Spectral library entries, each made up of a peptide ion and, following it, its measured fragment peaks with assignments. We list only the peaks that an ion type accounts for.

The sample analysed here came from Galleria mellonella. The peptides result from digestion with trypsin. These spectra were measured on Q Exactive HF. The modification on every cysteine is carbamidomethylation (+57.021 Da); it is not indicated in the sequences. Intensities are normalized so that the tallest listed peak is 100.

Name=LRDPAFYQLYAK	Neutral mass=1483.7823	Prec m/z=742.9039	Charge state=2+
m/e I Annotation
201.124 50 y2-NH3
218.150 50 y2
253.166 20 b2-NH3
292.129 20 internal YQ
364.188 33 y3-NH3
381.214 42 y3
385.220 47 b3
432.225 22 b7(2+)
494.298 16 y4
496.253 32 b8(2+)
552.796 14 b9(2+)
553.307 26 b5
672.382 14 a6
700.379 67 b6
835.448 15 a7
863.444 41 b7
963.504 20 a8
991.500 100 b8
1076.591 54 a9
1100.578 21 y9
1104.583 80 b9
1239.656 35 a10
1267.646 36 b10
1310.694 24 a11
1338.685 25 b11
$$$$
Certainty: near certain